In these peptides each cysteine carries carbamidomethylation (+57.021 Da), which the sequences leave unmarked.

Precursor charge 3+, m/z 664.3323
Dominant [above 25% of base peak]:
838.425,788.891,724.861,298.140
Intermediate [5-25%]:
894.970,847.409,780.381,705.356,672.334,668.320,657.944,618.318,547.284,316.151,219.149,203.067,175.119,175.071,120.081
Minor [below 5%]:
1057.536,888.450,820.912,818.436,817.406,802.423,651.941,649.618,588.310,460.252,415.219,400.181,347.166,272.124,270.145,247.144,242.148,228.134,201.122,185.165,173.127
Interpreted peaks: [(120.081, "immonium F"), (173.127, "internal SI-CO"), (175.071, "a2"), (201.122, "internal SI"), (203.067, "b2"), (228.134, "internal VQ"), (242.148, "internal QL"), (298.140, "b3-H2O"), (316.151, "b3"), (415.219, "b4"), (668.320, "y11++"), (724.861, "y12++"), (780.381, "y13-NH3++"), (788.891, "y13++"), (838.425, "y14++"), (847.409, "y7"), (894.970, "y15++"), (1057.536, "y9-NH3")]
Sequence: DSIVQLCTARPERPMAF
Confidence in the match: 0.90
Mods: only the fixed ones
Molecular formula: C85H139N25O26S2
Precursor mass error: -0.7 ppm
Intensity explained: 77%
Backbone bonds with an ion: 6 of 16
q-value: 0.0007
Organism: Homo sapiens
Precursor neutral mass: 1989.975 Da
Peptide ends: one end was not made by the enzyme
Order not fixed by the main ion series: D1-S2, C7-R10, P11-F17

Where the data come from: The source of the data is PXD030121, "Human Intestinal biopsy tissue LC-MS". The sample material stems from Homo sapiens. Experimental condition: material: colon biopsy tissue; clinical group: severe ulcerative colitis; treatment: none (no infliximab history). Enzyme used for proteolysis: trypsin. Instrument used: Orbitrap Exploris 480. Fragmentation used: HCD.